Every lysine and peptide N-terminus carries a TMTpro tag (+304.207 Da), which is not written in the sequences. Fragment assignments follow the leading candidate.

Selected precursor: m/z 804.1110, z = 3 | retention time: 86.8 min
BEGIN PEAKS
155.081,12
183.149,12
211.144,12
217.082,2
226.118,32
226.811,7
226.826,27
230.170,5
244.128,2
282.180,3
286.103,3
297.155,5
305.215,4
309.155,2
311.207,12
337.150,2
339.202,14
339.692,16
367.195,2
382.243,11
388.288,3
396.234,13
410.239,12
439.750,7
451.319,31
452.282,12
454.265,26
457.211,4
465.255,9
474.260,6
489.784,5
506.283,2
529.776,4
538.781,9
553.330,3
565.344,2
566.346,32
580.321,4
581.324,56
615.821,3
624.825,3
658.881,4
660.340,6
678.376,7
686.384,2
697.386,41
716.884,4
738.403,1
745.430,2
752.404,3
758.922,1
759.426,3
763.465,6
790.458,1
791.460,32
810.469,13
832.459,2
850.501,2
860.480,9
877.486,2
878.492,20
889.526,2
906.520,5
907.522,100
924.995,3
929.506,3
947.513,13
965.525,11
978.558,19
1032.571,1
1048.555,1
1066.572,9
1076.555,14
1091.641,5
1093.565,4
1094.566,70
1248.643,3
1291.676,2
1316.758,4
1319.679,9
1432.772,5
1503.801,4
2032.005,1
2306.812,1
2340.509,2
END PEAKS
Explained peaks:
907.522	y5+
1094.566	b7+
581.324	b2+
697.386	y3+
566.346	y2+
791.460	b4+
226.118	int. PGA
451.319	y1+
454.265	y5++
878.492	b5+
978.558	y6+
1076.555	b7-H2O+
339.202	int. PGAL
810.469	y4+
947.513	b6-H2O+
410.239	int. PGALA
211.144	int. PL
183.149	int. PL-CO
452.282	b1+
155.081	int. PG
965.525	b6+
1319.679	b10+
860.480	b5-H2O+
1066.572	a7+
678.376	b3+
763.465	a4+
1432.772	b11+
489.784	y6++
1091.641	y7+
305.215	intact tag
1503.801	b12+
658.881	y10++
1316.758	y10+
457.211	int. PLMD
553.330	a2+
282.180	int. LAP
1248.643	b9+
217.082	int. SE
850.501	a5+
1291.676	a10+
Peptide: FEPLSSEPGALAPLMDK (99%)
Modifications: only the fixed ones
Chemical formula: C97[13C]14H178N20[15N]4O32S
Precursor mass error: +0.0 ppm
Explained intensity: 76%
Backbone bonds with an ion: 15 of 16
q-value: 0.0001
Order taken from the database: P8-G9

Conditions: Protein digestion was performed with trypsin. The instrument was Orbitrap Fusion Lumos.